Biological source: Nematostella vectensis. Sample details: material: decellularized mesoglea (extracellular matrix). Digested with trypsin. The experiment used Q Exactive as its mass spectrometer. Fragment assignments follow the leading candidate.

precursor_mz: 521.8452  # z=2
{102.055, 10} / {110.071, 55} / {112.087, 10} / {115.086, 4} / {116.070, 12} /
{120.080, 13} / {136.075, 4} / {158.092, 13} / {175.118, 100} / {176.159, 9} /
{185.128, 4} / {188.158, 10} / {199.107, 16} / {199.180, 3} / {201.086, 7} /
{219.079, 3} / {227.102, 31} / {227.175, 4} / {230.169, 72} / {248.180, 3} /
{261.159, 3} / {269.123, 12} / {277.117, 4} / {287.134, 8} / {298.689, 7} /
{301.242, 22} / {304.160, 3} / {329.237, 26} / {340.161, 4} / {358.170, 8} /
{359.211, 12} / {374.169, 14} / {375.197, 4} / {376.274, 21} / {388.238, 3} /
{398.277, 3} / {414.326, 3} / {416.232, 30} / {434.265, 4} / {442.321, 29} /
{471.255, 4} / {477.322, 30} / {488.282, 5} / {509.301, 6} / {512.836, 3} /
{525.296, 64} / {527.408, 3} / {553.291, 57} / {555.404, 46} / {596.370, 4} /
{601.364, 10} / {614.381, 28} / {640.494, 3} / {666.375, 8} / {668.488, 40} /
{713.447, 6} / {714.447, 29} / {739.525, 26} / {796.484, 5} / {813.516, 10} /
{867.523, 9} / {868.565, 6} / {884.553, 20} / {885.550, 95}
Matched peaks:
- 175.12: y1
- 304.16: y2
- 375.20: y3
- 488.28: y4
- 601.36: y5
- 714.45: y6
- 329.24: b1
- 442.32: b2
- 555.40: b3
- 668.49: b4
- 739.53: b5
- 868.57: b6
- 158.09: y1-NH3
- 287.13: y2-NH3
- 358.17: y3-NH3
- 471.26: y4-NH3
- 301.24: a1
- 414.33: a2
- 527.41: a3
- 640.49: a4
- 512.84: parent-H2O²⁺
- 102.06: imm(E)
- 112.09: imm(R-NH3)
- 230.17: whole tag
Possible sequences: {"(+229.16)-VILLAER": "secure"}
PTMs: a TMT 6/10/11-plex tag on the N-terminus | Elemental formula: C45[13C]4H88N11[15N]O12 | Monoisotopic mass: 1041.6749 Da | Mass error: +0.9 ppm | Matched intensity: 43% | Stretches of unproven order: none